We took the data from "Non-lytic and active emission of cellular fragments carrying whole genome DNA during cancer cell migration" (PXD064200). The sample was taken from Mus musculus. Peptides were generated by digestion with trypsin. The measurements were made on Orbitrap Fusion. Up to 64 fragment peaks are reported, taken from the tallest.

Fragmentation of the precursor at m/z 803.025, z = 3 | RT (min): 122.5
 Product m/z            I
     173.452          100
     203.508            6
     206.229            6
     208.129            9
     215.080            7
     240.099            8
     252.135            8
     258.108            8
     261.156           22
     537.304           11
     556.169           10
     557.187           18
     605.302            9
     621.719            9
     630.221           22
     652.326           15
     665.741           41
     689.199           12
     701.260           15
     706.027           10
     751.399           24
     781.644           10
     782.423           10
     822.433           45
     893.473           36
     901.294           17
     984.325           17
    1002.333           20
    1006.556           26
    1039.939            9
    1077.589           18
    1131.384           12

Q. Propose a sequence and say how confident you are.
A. EPAC[Carboxymethyl]DDPDTEQAALAAVDYINK
Certainty: 0.95

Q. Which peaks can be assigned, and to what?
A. 822.433 is y7 | 893.473 is y8 | 1006.556 is y9 | 751.399 is y6 | 261.156 is y2 | 1002.333 is b9 | 1077.589 is y10 | 984.325 is b9-H2O | 901.294 is b8 | 652.326 is y5 | 689.199 is b6 | 1131.384 is b10 | 537.304 is y4 | 556.169 is b5-H2O | 258.108 is EQ internal | 240.099 is EQ-H2O internal

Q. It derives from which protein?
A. Alpha-2-HS-glycoprotein (AHSG, P12763, Bos taurus), residues 29 to 50.